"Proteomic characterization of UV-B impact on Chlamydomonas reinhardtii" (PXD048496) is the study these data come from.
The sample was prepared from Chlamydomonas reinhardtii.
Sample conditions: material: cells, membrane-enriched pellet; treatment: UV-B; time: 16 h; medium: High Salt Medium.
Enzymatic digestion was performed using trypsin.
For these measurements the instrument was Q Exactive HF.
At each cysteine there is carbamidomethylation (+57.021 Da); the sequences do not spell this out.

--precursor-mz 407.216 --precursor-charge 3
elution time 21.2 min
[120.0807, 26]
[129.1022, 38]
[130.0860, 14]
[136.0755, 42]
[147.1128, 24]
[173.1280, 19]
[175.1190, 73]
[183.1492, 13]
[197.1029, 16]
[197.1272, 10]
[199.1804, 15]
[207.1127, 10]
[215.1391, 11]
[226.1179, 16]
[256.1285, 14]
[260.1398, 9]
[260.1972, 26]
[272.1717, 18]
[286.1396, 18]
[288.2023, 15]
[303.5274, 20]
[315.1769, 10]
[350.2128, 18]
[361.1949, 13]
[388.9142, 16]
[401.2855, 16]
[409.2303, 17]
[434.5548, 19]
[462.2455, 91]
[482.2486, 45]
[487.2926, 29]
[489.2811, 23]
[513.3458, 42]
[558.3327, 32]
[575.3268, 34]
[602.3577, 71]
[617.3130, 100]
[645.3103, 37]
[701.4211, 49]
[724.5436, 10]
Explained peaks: 136.0755 is imm(Y), 175.1190 is y1, 197.1029 is b2-NH3, 361.1949 is y2, 462.2455 is y3, 482.2486 is b5, 575.3268 is y4, 617.3130 is a6, 645.3103 is b6
Ranked matches:
* GRPGNYLTWR (confidence 0.99)
Mods: none
Molecular formula: C55H82N18O14
Calculated mass: 1218.6258 Da
Bonds covered: 5 of 9
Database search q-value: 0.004
Protein match: Uncharacterized protein (CHLRE_17g712300v5, A0A2K3CPR2)
Residues: 905-914